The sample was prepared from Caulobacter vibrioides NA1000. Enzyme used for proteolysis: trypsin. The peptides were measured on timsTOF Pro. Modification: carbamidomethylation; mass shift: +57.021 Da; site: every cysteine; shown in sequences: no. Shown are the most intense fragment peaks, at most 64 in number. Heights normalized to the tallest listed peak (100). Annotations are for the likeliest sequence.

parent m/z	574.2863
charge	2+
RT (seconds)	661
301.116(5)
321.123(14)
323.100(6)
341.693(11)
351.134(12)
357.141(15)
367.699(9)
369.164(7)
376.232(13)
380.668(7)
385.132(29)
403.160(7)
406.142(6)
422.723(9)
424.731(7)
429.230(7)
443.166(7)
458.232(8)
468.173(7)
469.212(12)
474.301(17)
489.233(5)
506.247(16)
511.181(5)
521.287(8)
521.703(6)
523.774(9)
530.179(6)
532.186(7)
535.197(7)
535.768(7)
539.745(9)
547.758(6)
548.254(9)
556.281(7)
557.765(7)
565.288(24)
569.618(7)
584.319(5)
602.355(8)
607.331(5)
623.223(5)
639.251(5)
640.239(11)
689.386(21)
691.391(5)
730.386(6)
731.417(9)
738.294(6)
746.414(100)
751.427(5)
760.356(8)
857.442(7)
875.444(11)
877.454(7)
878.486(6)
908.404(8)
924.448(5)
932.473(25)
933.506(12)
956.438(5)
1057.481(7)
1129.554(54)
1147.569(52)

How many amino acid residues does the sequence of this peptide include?
11 residues long.

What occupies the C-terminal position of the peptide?
Arginine (R)

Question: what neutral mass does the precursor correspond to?
1146.558 Da, found by subtracting 1.00728 from the m/z and multiplying the difference by 2.

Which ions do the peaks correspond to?
474.30  y4
602.36  y5 +Q
689.39  y6 +S
746.41  y7 +G
875.44  y8 +E
932.47  y9 +G
523.77  y10++ +N
857.44  y8-H2O
429.23  y8-H2O++
458.23  y9-NH3++
385.13  b4-NH3
956.44  b10-NH3
565.29  parent-H2O++
1147.57  parent

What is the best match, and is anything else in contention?
- TNGEGSQVTVR, secure, 99%

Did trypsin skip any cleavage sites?
None.

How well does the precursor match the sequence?
The deviation from the calculated m/z of 574.2887 is -4.2 ppm.